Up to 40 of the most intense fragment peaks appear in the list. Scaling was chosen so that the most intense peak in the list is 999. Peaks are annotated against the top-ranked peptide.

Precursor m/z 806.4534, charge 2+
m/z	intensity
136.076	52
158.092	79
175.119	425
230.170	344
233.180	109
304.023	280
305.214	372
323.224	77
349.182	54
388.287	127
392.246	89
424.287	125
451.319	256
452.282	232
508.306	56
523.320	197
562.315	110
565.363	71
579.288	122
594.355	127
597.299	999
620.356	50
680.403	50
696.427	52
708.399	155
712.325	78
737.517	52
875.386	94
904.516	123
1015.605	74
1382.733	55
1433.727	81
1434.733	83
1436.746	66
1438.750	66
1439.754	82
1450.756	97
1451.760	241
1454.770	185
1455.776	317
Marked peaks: 175.119: y1+ | 349.182: y3+ | 597.299: y5+ | 712.325: y6+ | 875.386: y7+ | 737.517: b1+ | 1015.605: b3+ | 158.092: y1-NH3+ | 579.288: y5-H2O+ | 136.076: immonium Y | 305.214: intact tag
Candidates:
1. [TMTpro]-K[TMTpro]YDFTSSR (confidence 0.99)
Modified residues: a TMTpro tag on the N-terminus and a TMTpro tag on K1 | Theoretical neutral mass: 1610.8914 Da | Precursor error: +0.6 ppm | Matched intensity: 38% | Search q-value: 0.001 | Protein match: Very-long-chain enoyl-CoA reductase (Tecr, Q64232) | Protein's organism: Rattus norvegicus

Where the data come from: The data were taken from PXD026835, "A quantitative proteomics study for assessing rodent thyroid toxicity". The sample is from Rattus norvegicus. Conditions of this sample: strain: Wistar (RjHan:WI), male; material: liver; fraction: 2. The sample was digested using trypsin. Spectra were recorded on Q Exactive HF using HCD fragmentation.